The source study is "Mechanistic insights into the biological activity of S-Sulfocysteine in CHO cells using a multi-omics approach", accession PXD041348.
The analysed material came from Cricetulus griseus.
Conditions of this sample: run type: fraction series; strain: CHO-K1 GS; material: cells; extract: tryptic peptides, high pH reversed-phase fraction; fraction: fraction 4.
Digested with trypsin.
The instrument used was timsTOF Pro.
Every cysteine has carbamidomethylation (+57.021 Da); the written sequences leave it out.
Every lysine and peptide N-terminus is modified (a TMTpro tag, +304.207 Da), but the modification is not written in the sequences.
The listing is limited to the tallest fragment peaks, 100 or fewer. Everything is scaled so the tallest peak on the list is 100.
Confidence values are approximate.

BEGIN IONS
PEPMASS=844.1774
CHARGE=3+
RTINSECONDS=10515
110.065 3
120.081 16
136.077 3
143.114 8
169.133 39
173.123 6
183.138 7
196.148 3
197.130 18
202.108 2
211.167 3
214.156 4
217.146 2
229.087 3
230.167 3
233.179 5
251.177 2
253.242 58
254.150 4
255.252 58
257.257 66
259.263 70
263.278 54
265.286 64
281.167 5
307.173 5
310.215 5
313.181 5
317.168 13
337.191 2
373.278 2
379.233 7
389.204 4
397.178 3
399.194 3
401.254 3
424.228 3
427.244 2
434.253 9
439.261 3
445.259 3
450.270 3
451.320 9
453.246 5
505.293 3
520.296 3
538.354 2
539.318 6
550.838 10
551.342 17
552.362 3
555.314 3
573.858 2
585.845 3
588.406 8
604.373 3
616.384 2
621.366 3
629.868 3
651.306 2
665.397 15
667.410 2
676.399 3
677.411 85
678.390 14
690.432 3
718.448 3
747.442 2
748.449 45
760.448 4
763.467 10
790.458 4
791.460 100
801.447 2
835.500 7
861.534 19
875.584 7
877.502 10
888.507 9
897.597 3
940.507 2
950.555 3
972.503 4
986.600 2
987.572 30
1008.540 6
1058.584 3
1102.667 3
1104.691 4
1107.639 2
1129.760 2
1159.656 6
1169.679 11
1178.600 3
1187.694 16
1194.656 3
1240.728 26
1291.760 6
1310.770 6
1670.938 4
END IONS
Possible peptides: {"EPFIPVLSAAVQLIAPEK": "high"}
Theoretical neutral mass: 2529.5067 Da; Precursor mass error: +1.4 ppm; Bonds covered: 12 of 17
Peaks accounted for: 120.081 Imm-F; 434.253 b1; 451.320 y1; 539.318 internal-PVLSAA; 667.410 y16 3+; 677.411 y3; 678.390 b3; 748.449 y4; 763.467 y12-H2O 2+; 791.460 b4; 861.534 y5; 888.507 b5; 987.572 b6; 1102.667 y7; 1169.679 b8-H2O; 1187.694 b8; 1240.728 b9-H2O